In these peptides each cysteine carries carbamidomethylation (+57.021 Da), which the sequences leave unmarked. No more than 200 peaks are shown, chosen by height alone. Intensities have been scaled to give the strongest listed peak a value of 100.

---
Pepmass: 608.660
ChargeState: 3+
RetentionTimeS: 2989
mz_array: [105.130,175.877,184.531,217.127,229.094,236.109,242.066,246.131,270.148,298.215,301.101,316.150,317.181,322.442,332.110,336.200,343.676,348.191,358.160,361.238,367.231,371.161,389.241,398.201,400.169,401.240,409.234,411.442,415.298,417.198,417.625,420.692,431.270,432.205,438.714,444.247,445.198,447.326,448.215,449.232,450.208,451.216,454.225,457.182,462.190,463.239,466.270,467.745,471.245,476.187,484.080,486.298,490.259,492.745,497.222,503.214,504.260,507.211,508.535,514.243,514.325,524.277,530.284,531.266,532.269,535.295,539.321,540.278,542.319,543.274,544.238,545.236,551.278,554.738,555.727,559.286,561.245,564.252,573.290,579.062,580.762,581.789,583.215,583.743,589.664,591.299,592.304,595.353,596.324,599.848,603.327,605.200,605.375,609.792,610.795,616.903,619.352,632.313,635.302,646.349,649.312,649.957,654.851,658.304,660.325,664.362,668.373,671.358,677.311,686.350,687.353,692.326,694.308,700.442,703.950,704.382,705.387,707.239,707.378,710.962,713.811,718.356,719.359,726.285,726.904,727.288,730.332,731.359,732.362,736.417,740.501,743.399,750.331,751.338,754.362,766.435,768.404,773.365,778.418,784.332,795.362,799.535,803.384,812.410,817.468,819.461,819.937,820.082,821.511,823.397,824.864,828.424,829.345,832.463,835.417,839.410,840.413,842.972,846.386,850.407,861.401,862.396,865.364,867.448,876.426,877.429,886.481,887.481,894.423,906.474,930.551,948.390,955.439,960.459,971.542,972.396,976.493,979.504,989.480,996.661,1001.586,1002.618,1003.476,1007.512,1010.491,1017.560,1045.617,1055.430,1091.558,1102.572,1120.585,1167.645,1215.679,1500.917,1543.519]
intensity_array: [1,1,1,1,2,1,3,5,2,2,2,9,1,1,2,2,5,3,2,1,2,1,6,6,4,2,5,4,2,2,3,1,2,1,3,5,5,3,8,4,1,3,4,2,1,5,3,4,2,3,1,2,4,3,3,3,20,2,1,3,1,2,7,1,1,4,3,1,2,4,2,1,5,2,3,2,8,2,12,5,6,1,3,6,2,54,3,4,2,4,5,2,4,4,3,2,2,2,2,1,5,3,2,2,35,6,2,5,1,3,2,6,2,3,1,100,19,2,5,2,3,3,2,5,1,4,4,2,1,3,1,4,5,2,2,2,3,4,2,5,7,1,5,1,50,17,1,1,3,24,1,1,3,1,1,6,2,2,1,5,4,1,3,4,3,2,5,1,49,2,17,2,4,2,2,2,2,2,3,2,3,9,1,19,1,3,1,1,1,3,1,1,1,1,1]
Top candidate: TSKDEVYALILSDLEK
Certainty: very strong
Formula: C81H134N18O29; Calculated monoisotopic mass: 1822.9564 Da; Cleavages seen: 11 of 15; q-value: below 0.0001; Protein match: RagB/SusD domain protein (Fjoh_4433, A5FBI4); Position in protein: 179-194; Organism: Flavobacterium johnsoniae; Neutral mass: 1822.958 Da
Matched peaks: 389.241 y3, 504.260 y4, 591.299 y5, 704.382 y6, 817.468 y7, 409.234 y7^2, 930.551 y8, 1001.586 y9, 317.181 b3, 432.205 b4, 561.245 b5, 660.325 b6, 823.397 b7, 894.423 b8, 1007.512 b9, 1120.585 b10, 718.356 b13^2, 573.290 y5-H2O, 876.426 b8-H2O, 438.714 b8-H2O^2, 989.480 b9-H2O, 1102.572 b10-H2O, 1215.679 b11-H2O, 979.504 a9, 298.215 internal-ALI, 316.150 internal-LSD, 348.191 internal-YAL, 358.160 internal-DLE, 507.211 internal-DEVY, 592.304 y5 13C, 705.387 y6 13C, 877.429 b8-H2O 13C

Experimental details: Origin (species): Flavobacterium johnsoniae. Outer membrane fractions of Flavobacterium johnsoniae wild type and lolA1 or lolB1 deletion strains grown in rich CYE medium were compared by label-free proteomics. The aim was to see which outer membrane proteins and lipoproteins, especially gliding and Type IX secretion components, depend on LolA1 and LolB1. The protease used was trypsin. The instrument used was timsTOF Pro.